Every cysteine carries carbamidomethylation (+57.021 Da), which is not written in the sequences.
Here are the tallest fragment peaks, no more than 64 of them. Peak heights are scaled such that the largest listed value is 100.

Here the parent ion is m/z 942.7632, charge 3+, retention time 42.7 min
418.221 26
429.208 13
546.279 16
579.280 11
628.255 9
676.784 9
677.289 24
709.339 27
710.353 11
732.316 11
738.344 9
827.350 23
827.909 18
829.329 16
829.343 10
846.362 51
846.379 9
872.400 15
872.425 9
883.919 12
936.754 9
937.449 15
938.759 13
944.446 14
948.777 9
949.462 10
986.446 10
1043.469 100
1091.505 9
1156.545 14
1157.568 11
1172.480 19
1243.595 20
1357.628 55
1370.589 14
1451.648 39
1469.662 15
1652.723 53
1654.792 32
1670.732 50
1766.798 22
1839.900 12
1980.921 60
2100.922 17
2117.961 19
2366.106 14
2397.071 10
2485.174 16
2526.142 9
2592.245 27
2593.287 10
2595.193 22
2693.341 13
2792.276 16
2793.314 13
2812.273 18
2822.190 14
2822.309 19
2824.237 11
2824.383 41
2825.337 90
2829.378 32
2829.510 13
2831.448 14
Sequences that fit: {"SNVGADTSNPDNPTVNSIGNYYQWGR": 0.99}
Modifications: none
Elemental formula: C120H176N36O44
Monoisotopic mass: 2825.2641 Da
Precursor error: +1.3 ppm
Explained intensity: 56%
Cleavages seen: 16 of 25
Protein's organism: Chryseobacterium nematophagum
Neutral mass: 2825.268 Da
Order taken from the database: S1-V3, G4-A5, D6-T7, P10-N12, P13-T14, W24-R26
Labelled peaks:
418.221 26 y3+
429.208 13 b5+
546.279 16 y4+
579.280 11 ?
628.255 9 b7-NH3+
676.784 9 ?
677.289 24 ?
709.339 27 y5+
710.353 11 ?
732.316 11 b8+
738.344 9 ?
827.350 23 ?
827.909 18 y14++
829.329 16 b9-NH3+
829.343 10 ?
846.362 51 b9+
846.379 9 ?
872.400 15 y6+
872.425 9 ?
883.919 12 ?
936.754 9 precursor-H2O+++
937.449 15 ?
938.759 13 ?
944.446 14 ?
948.777 9 ?
949.462 10 ?
986.446 10 y7+
1043.469 100 y8+
1091.505 9 y19++
1156.545 14 y9+
1157.568 11 ?
1172.480 19 b12+
1243.595 20 y10+
1357.628 55 y11+
1370.589 14 b14+
1451.648 39 b15-H2O+
1469.662 15 b15+
1652.723 53 b17-H2O+
1654.792 32 y14+
1670.732 50 b17+
1766.798 22 b18-NH3+
1839.900 12 ?
1980.921 60 y17+
2100.922 17 b21-NH3+
2117.961 19 b21+
2366.106 14 ?
2397.071 10 ?
2485.174 16 ?
2526.142 9 y23+
2592.245 27 ?
2593.287 10 ?
2595.193 22 ?
2693.341 13 ?
2792.276 16 ?
2793.314 13 ?
2812.273 18 ?
2822.190 14 ?
2822.309 19 ?
2824.237 11 ?
2824.383 41 ?
2825.337 90 ?
2829.378 32 ?
2829.510 13 ?
2831.448 14 ?

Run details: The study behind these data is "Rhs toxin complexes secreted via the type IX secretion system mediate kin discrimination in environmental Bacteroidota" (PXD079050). This sample is of Chryseobacterium nematophagum origin. Sample conditions: material: culture supernatant (secreted proteins); genotype: wild type; time: overnight culture; extract: TCA precipitation. The protease used was trypsin. Mass spectrometer: timsTOF HT.